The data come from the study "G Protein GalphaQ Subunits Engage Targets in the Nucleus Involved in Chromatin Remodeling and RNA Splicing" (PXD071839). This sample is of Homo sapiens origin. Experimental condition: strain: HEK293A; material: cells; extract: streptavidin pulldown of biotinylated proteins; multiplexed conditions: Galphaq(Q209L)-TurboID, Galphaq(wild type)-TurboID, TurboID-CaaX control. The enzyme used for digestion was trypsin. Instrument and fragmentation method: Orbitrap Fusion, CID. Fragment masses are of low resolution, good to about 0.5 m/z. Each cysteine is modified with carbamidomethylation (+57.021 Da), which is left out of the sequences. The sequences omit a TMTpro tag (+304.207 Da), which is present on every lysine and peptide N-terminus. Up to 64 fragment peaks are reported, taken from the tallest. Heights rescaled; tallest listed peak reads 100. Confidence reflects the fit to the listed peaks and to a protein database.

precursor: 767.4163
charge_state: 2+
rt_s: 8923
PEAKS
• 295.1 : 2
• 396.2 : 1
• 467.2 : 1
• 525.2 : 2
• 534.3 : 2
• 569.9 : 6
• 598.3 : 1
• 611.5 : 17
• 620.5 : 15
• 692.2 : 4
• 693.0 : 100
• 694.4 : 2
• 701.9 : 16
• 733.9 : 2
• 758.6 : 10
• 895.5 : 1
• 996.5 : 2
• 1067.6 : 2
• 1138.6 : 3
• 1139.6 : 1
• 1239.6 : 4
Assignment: WYQLTAATYL
How sure: 90%
Elemental formula: C68[13C]7H109N13[15N]2O19; Monoisotopic mass: 1532.8200 Da; Error: -1.3 ppm; Bonds covered: 5 of 9; From protein: Phosphatidylinositol 4-phosphate 3-kinase C2 domain-containing subunit alpha (PIK3C2A, O00443); Neutral mass: 1532.818 Da; Stretches of unproven order: W1-L4, Y9-L10
Annotation: 295.1 -> y2 | 396.2 -> y3 | 467.2 -> y4 | 758.6 -> precursor-H2O^2+ | 895.5 -> b4 | 996.5 -> b5 | 1067.6 -> b6 | 1138.6 -> b7 | 1139.6 -> b7 isotope | 1239.6 -> b8